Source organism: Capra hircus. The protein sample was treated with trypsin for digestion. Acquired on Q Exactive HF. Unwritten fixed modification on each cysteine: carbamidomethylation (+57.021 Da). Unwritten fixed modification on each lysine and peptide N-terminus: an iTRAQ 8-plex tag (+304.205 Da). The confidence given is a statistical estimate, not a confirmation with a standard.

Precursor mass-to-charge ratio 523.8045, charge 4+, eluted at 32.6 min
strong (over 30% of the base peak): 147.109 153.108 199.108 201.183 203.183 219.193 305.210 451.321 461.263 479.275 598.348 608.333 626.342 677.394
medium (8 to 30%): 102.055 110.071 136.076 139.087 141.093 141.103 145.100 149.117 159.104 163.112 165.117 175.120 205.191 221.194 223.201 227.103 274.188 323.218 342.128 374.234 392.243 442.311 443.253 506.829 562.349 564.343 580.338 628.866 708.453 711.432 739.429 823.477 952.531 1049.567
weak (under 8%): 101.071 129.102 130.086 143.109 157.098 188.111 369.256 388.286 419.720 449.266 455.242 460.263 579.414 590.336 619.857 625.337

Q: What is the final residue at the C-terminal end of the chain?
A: Lysine, symbol K.

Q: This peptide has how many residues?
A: 10 residues long.

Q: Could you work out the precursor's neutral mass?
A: First m/z − 1.00728, then × 4: 2091.189 Da.

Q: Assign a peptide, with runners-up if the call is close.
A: SSFLPEDEKK
Reliability: 99%
Could also be: n/a

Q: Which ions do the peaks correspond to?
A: 451.321: y1; 442.311: y2++; 506.829: y3++; 564.343: y4++; 628.866: y5++; 677.394: y6++; 392.243: b1; 479.275: b2; 626.342: b3; 739.429: b4; 619.857: y5-H2O++; 461.263: b2-H2O; 608.333: b3-H2O; 598.348: a3; 711.432: a4; 199.108: internal PE-CO; 227.103: internal PE; 342.128: internal PED; 562.349: internal EK; 102.055: Imm-E; 305.210: intact tag

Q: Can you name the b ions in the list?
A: b1, b2, b3 and b4.

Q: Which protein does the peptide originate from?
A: Adenosine deaminase (ADA, A0A452GA75), residues 335 to 344; the same sequence is also encoded elsewhere (other genes: 3).

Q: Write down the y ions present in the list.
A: y1, y2, y3, y4, y5 and y6.

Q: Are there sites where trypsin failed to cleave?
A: No cut occurred after K9, so the count is 1.